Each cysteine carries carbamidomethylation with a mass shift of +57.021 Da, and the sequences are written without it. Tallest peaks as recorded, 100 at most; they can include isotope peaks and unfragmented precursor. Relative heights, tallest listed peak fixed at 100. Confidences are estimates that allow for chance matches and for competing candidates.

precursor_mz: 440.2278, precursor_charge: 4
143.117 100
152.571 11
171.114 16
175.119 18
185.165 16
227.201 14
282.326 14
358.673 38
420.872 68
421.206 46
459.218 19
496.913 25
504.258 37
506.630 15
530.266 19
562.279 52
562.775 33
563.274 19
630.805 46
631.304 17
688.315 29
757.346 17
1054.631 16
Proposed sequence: GLVLDHGGRHPDMPTR (99%)
Mods: none; Chemical formula: C74H120N26O22S; Monoisotopic mass: 1756.8791 Da; Precursor error: +1.7 ppm; Share of listed intensity explained: 82%; Cleavages seen: 8 of 15; Protein's organism: Saccharomyces cerevisiae; Measured neutral mass: 1756.882 Da; Order taken from the database: G1-L2, G7-H10, P11-D12, M13-T15
Fragment assignments:
175.12 → y1 +R
504.26 → y4 +MPT
358.67 → y6^2 +PD
562.28 → y10^2
630.81 → y11^2 +H
420.87 → y11^3
688.32 → y12^2 +D
459.22 → y12^3
496.91 → y13^3 +L
171.11 → b2 +GL
143.12 → a2
421.21 → y11^3 13C
562.78 → y10^2 13C
563.27 → y10^2 13C2
631.30 → y11^2 13C

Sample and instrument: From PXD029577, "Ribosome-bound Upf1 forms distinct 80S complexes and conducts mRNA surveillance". Sample origin: Saccharomyces cerevisiae. Conditions of this sample: method: Orbitrap Fusion Lumos, C-terminal FLAG tag dataset. Enzymatic digestion was performed using trypsin.